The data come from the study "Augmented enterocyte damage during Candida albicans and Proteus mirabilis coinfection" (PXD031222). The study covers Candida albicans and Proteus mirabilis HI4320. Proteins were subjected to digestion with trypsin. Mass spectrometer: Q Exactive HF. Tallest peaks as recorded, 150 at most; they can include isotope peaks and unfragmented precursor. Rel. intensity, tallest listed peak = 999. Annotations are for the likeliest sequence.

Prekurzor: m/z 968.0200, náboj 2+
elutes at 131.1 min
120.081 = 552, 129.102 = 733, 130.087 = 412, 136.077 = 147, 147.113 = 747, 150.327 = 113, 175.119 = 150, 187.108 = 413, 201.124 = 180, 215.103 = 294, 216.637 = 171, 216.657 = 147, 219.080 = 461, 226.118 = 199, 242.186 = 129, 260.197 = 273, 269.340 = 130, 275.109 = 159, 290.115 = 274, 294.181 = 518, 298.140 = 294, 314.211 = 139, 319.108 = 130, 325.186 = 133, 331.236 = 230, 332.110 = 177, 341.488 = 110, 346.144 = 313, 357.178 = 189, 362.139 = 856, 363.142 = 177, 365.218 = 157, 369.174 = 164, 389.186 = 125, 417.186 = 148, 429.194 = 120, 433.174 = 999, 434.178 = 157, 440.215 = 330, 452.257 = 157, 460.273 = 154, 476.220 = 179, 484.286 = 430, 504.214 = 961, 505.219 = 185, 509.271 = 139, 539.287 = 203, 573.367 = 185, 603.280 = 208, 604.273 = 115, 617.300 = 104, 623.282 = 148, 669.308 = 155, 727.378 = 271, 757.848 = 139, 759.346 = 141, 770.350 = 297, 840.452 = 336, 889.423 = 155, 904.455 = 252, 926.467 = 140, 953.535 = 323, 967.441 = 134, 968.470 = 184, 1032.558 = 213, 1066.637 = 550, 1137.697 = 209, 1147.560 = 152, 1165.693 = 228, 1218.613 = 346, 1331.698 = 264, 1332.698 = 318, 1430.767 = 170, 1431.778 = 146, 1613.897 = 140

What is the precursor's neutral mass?
1934.025 Da = 2 × (m/z − 1.00728).

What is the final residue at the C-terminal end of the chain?
That is lysine (K).

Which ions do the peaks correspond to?
* 120.081 = F immonium
* 129.102 = y_1-H2O
* 130.087 = y_1-NH3
* 147.113 = y_1
* 294.181 = y_2
* 319.108 = int. TC(cam)G
* 357.178 = int. NEI
* 365.218 = y_3
* 452.257 = y_4
* 484.286 = b_4
* 509.271 = y_5
* 539.287 = y_10-H2O++
* 669.308 = y_6
* 727.378 = b_6
* 770.350 = y_7
* 840.452 = b_7
* 953.535 = b_8
* 1066.637 = b_9
* 1137.697 = a_10
* 1165.693 = b_10

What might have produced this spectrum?
RVLDNEIILVTC(cam)GSAFK - 0.99
Further peaks fit a co-eluting peptide: DVM(ox)AAVLADKTDDIEALK (2+), giving b_2 215.103, y_2 260.197, y_3 331.236, b_3 362.139, b_4 433.174, b_5 504.214, b_6 603.280, y_9 1032.558, y_11 1218.613, y_12 1331.698, y_13 1430.767